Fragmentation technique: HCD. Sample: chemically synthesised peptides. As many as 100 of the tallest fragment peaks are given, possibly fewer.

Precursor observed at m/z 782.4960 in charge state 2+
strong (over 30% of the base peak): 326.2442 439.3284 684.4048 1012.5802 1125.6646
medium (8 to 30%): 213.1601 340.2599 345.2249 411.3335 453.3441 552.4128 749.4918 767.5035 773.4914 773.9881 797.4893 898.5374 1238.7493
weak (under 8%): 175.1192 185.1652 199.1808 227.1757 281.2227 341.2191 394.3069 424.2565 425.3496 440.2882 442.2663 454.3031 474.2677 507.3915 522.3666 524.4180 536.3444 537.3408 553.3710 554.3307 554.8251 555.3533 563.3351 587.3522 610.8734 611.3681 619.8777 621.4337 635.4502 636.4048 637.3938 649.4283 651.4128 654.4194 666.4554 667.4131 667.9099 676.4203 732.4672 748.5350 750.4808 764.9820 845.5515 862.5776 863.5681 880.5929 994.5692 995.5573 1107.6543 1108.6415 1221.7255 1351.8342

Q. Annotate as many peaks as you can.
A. y1 175.1192 | a2 185.1652 | internal-LL-CO 199.1808 | b2 213.1601 | internal-LL 227.1757 | b3 326.2442 | internal-LLL 340.2599 | internal-LLN 341.2191 | y3 345.2249 | a4 411.3335 | b4 439.3284 | internal-LLNT 442.2663 | internal-LLLL 453.3441 | internal-LLLN 454.3031 | y4 474.2677 | a5 524.4180 | b5 552.4128 | y10-H2O^2+ 554.3307 | y10-NH3^2+ 554.8251 | y10^2+ 563.3351 | y5 587.3522 | y11-H2O^2+ 610.8734 | y11-NH3^2+ 611.3681 | y11^2+ 619.8777 | b6-NH3 649.4283 | b6 666.4554 | y12-H2O^2+ 667.4131 | y12-NH3^2+ 667.9099 | y12^2+ 676.4203 | y6 684.4048 | b7-H2O 749.4918 | b7-NH3 750.4808 | b7 767.5035 | p-H2O^2+ 773.4914 | p-NH3^2+ 773.9881 | y7 797.4893 | b8-H2O 862.5776 | b8-NH3 863.5681 | b8 880.5929 | y8 898.5374 | y9-H2O 994.5692 | y9-NH3 995.5573 | y9 1012.5802 | y10-H2O 1107.6543 | y10-NH3 1108.6415 | y10 1125.6646 | y11-NH3 1221.7255 | y11 1238.7493 | y12 1351.8342

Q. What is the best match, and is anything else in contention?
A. VLLLLNTIPLEGLR [very strong]

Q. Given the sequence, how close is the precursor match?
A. The mass error is +0.9 ppm, as the calculated m/z is 782.4953.

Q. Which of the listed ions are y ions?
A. y1, y3, y4, y5, y6, y7, y8, y9, y10, y11 and y12.